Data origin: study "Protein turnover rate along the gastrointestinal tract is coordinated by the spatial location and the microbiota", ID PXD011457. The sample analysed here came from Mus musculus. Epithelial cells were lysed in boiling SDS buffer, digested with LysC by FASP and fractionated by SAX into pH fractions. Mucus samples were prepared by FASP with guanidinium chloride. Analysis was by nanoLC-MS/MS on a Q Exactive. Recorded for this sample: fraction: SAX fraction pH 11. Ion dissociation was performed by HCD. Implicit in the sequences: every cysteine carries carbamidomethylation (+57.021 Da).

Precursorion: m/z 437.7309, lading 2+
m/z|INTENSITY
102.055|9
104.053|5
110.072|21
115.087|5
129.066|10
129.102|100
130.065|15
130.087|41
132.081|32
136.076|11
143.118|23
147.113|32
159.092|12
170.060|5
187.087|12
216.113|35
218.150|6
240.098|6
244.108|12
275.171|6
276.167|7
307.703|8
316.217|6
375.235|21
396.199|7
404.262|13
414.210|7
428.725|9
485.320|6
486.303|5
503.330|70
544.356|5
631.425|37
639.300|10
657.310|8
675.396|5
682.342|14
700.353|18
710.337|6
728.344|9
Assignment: EQRWGAK (prob. 99%)
Modified residues: none; Elemental formula: C38H59N13O11; Monoisotopic mass: 873.4457 Da; Mass error: +1.8 ppm; Matched intensity: 43%; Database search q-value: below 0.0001; Observed mass: 873.447 Da; Order not fixed by the main ion series: E1-R3
Peaks accounted for: y1-H2O at 129.102; y1-NH3 at 130.087; y1 at 147.113; a6 at 700.353; Imm-W at 159.092; b5-H2O at 639.300; parent-H2O 2+ at 428.725; a1 at 102.055; b6 at 728.344; b5 at 657.310; b3-H2O at 396.199; b3 at 414.210; b2-H2O at 240.098; y2 at 218.150; y3 at 275.171; b6-H2O at 710.337